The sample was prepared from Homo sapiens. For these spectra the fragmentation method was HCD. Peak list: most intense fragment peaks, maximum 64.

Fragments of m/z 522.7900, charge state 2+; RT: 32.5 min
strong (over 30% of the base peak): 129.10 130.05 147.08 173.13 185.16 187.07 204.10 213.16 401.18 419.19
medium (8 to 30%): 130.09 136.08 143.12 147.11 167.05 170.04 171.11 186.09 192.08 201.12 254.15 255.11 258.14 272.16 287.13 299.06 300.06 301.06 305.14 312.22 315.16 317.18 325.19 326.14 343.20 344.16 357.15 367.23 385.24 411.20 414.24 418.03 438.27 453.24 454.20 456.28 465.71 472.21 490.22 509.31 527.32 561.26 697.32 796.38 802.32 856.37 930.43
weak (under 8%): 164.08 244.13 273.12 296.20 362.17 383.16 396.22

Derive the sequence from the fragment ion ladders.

The precursor's neutral mass is 1043.565 Da, given m/z 522.7900 and charge 2+.

y series (read from the C-terminus; start 19.018, water plus a proton):
y1 147.08: +128.06 = Q
y2 204.10: +57.02 = G
y3 305.14: +101.04 = T
y4 362.17: +57.03 = G
y5 419.19: +57.02 = G
y6 490.22: +71.03 = A
y7 561.26: +71.04 = A
Spacing between the final y ion and MH+: 483.31 = residues not identified by this step

b ladder from the N-terminus, baseline proton = 1.007:
b2 213.16: +212.15 = possibly L/I + V (order not shown)
b3 312.22: +99.06 = V

The complement of y 561.26 lies 172.10 from b 312.22: possibly A + T (order not shown)

That gives <gap 212.15>V<gap 172.10>AAGGTGQ; these steps do not settle the rest.

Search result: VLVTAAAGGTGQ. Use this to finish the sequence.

212.15 Da is VL, whose residues add up to 212.152.
172.10 Da is TA, whose residues add up to 172.085.
Peptide mass: 1043.561 Da (calculated).

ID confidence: 90%
Peak identities: b2 (213.16), a2 (185.16), y2 (204.10), y1 (147.08), y2-NH3 (187.07), y1-NH3 (130.05), internal-VT-CO (173.13), y5-H2O (401.18), y5 (419.19), y6 (490.22), internal-VT (201.12), y3 (305.14), y4-H2O (344.16), y3-H2O (287.13), internal-VTAA (343.20), b3 (312.22), y7 (561.26), internal-VTA-H2O (254.15), internal-LVTA (385.24), internal-VTA (272.16), internal-TAAA (315.16), y6-H2O (472.21), y2-H2O (186.09), y4 (362.17), internal-TAA (244.13), internal-GGTG (273.12)